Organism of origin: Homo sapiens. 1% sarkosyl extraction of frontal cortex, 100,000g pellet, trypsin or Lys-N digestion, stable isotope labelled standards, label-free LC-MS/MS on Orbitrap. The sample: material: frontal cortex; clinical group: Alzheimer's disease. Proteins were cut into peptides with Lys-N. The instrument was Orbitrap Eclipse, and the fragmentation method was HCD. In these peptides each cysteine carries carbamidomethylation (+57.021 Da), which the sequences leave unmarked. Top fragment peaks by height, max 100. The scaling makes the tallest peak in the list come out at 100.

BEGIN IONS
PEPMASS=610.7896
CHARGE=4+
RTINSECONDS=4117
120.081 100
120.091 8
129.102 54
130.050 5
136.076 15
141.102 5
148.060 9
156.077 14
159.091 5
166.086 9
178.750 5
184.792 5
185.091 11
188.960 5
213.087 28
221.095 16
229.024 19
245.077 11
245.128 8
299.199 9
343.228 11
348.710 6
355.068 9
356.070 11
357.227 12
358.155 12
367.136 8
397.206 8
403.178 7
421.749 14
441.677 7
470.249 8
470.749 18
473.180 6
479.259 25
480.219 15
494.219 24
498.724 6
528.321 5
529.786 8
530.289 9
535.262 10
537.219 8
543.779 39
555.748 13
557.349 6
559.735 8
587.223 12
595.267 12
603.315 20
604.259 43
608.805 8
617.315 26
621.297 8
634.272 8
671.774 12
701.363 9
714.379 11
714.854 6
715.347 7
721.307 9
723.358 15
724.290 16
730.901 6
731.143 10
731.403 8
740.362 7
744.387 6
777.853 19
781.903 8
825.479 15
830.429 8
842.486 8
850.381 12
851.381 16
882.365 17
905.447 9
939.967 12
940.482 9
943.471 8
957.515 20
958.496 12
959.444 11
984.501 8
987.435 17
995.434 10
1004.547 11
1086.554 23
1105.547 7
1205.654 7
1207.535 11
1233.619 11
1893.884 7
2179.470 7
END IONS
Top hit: KLRFPAEDEFPDLSAHNN[Deamidated]HMA (confidence 0.90) or KLRFPAEDEFPDLSAHN[Deamidated]NHMA (confidence 0.10)
The fragments leave the site open.
Mods: deamidation on N18
Chemical formula: C107H158N30O34S
Precursor error: +0.6 ppm
Intensity explained: 51%
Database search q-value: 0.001
Protein match: Creatine kinase B-type (CKB, P12277)
Species: Homo sapiens
Measured neutral mass: 2439.129 Da
Peak identities (top candidate): 120.081: imm F | 604.259: y11++ | 543.779: b9++ | 213.087: int(PD) | 617.315: b10++ | 479.259: b8++ | 1086.554: b9 | 957.515: b8 | 470.749: b8-NH3++ | 882.365: y8 | 724.290: y6 | 221.095: y2 | 723.358: b12++ | 421.749: b7++ | 587.223: y5 | 595.267: y11-H2O++ | 357.227: b6++ | 358.155: y3 | 1233.619: b10 | 1207.535: y11 | 245.077: int(ED) | 185.091: int(PD-CO) | 995.434: y9 | 535.262: b9-NH3++ | 940.482: b8-NH3 | 984.501: b17++ | 470.249: b8-H2O++ | 608.805: b10-NH3++ | 367.136: int(HNN[Deamidated]) | 245.128: int(FP) | 621.297: int(PDLSAH) | 842.486: b7 | 403.178: y11+++ | 441.677: y8++ | 714.854: b12-NH3++ | 348.710: b6-NH3++ | 473.180: y4 | 528.321: b4-NH3